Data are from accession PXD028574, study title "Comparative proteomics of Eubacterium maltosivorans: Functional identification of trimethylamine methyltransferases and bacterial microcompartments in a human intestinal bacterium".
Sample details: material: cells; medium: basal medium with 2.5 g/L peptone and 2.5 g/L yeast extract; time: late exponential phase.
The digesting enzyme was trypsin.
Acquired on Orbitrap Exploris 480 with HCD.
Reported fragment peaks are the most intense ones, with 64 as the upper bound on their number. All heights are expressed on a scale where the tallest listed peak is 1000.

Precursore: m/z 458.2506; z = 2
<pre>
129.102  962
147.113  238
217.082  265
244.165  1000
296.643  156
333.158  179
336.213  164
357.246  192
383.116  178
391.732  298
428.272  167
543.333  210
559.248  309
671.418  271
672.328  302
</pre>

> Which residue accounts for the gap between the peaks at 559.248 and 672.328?
The separation is 113.080, consistent with leucine or isoleucine (L/I) at residue mass 113.084.

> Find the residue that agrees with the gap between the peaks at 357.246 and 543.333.
The match is tryptophan (W): gap 186.087, residue mass 186.079.

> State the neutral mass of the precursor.
914.487 Da [(m/z − 1.00728) × 2].

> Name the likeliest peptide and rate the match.
DEKWLPK
Confidence in the match: high, 99%

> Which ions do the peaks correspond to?
129.10 [y1-H2O]; 147.11 [y1]; 217.08 [a2]; 244.17 [y2]; 336.21 [y5^2+]; 357.25 [y3]; 391.73 [y6-H2O^2+]; 543.33 [y4]; 559.25 [b4]; 671.42 [y5]; 672.33 [b5]